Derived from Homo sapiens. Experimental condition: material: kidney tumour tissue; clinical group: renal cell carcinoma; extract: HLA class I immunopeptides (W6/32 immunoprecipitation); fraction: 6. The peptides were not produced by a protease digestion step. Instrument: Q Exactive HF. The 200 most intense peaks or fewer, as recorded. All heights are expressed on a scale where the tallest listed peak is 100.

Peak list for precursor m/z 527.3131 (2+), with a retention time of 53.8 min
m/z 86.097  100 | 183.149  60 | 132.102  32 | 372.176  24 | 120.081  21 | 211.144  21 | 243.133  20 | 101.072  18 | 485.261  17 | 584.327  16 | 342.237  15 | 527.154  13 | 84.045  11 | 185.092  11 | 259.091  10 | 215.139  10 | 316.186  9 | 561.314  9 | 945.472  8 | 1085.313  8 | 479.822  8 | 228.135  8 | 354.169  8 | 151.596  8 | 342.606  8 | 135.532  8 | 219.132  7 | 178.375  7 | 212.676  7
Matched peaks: 132.102 y(1) +I; 342.237 y(3) +PI; 243.133 b(2) +LE; 372.176 b(3) +E; 485.261 b(4) +I; 584.327 b(5) +V; 354.169 b(3)-H2O; 215.139 a(2); 183.149 internal-PI-CO; 211.144 internal-PI; 228.135 internal-VQ; 259.091 internal-EE; 84.045 imm E-H2O; 86.097 imm L/I; 101.072 imm Q
Candidate: LEEIVQPII (very high)
Mods: none
Calculated monoisotopic mass: 1052.6118 Da
Precursor error: -0.1 ppm
Share of listed intensity explained: 74%
Cleavages seen: 6 of 8
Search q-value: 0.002
Source protein: Endoplasmic reticulum chaperone BiP (HSPA5, P11021)
Organism: Homo sapiens
Observed mass: 1052.612 Da